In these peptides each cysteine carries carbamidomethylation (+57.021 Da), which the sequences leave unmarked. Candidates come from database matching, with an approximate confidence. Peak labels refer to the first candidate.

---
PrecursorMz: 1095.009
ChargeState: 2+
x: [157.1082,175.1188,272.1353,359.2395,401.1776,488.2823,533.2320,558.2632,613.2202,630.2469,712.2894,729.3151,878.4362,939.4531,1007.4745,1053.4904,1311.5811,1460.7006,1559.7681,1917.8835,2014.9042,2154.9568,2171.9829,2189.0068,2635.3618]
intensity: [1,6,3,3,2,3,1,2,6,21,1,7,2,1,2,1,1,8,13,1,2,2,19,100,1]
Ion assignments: 157.11 is y1-H2O, 175.12 is y1, 272.14 is b2, 359.24 is y3, 401.18 is b3, 488.28 is y4, 613.22 is b5-NH3, 630.25 is b5, 712.29 is b6-NH3, 729.32 is b6, 878.44 is y7, 939.45 is b8, 1007.47 is y8, 1053.49 is b9, 1311.58 is b11, 1460.70 is y12, 1559.77 is y13, 1917.88 is y16, 2014.90 is b17, 2189.01 is prec
Assignment: RDENDVPINEENFEEAIR
Confidence: 99%
Monoisotopic mass: 2188.0033 Da
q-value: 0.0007
Organism: Spodoptera frugiperda

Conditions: Species in the dataset: Spodoptera frugiperda and Trichoplusia ni. Protease: trypsin. Where isotope peaks gave a fragment's charge, it was converted to its singly charged m/z.